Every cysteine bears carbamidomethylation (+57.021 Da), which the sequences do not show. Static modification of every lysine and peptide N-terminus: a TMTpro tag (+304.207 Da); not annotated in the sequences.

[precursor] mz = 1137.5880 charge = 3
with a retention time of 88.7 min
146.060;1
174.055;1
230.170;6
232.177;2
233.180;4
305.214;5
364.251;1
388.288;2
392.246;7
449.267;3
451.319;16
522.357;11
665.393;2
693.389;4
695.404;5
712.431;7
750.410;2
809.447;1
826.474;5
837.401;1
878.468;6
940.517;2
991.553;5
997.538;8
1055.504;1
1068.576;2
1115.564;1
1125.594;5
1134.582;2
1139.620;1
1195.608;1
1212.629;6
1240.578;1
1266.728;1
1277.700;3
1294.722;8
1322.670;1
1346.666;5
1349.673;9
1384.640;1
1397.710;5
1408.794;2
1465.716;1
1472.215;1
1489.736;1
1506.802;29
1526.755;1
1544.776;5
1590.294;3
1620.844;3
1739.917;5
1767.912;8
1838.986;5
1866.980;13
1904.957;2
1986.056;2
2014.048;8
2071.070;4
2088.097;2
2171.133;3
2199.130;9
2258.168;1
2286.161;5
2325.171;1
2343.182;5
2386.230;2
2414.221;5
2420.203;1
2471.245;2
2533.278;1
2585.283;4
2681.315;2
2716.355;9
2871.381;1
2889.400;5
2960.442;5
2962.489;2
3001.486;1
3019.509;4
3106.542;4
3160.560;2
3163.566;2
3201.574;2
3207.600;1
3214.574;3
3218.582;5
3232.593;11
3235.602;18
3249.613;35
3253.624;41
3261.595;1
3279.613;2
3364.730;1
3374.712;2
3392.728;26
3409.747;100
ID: SGPFGQIFRPDNFVFGQSGAGNNW[Trp->Kynurenin]AK 90%
Modifications: oxidation to kynurenine on W24; Precursor mass error: -0.9 ppm; Intensity explained: 47%; Bond coverage: 22 of 25; Measured neutral mass: 3409.742 Da; Order not shown by the fragments: P3-F4, F8-R9, P10-D11
Annotation:
mz,ion
451.32,y(1)
522.36,y(2)
712.43,y(3)
826.47,y(4)
940.52,y(5)
997.54,y(6)
1068.58,y(7)
1125.59,y(8)
1212.63,y(9)
1397.71,y(11)
1544.78,y(12)
1904.96,y(15)
2420.20,y(19)
2533.28,y(20)
2962.49,y(24)
3019.51,y(25)
392.25,b(1)
449.27,b(2)
693.39,b(4)
750.41,b(5)
878.47,b(6)
991.55,b(7)
1294.72,b(9)
1506.80,b(11)
1620.84,b(12)
1767.91,b(13)
1866.98,b(14)
2014.05,b(15)
2071.07,b(16)
2199.13,b(17)
2286.16,b(18)
2343.18,b(19)
2414.22,b(20)
2471.25,b(21)
2585.28,b(22)
2889.40,b(24)
2960.44,b(25)
695.40,y(3)-NH3
809.45,y(4)-NH3
1195.61,y(9)-NH3
1322.67,y(10)-H2O
1526.76,y(12)-H2O
3001.49,y(25)-H2O
1277.70,b(9)-NH3
1134.58,b(18)-H2O(2+)
2325.17,b(19)-H2O
2681.32,b(23)-H2O
2871.38,b(24)-H2O
1472.22,b(25)-NH3(2+)
364.25,a(1)
665.39,a(4)
1266.73,a(9)
1739.92,a(13)
1838.99,a(14)
1986.06,a(15)
2171.13,a(17)
2258.17,a(18)
2386.23,a(20)
305.21,tag ion

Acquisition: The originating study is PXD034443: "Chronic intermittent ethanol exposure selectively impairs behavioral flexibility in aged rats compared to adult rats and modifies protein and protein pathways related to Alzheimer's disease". The material is from Rattus norvegicus. Conditions of this sample: material: hippocampus; time: aged (70 weeks old at start); tmt mix: ethanol gavage and water gavage rats; fraction: 22. Proteins were subjected to digestion with trypsin. Measurements were performed with Q Exactive HF as the instrument.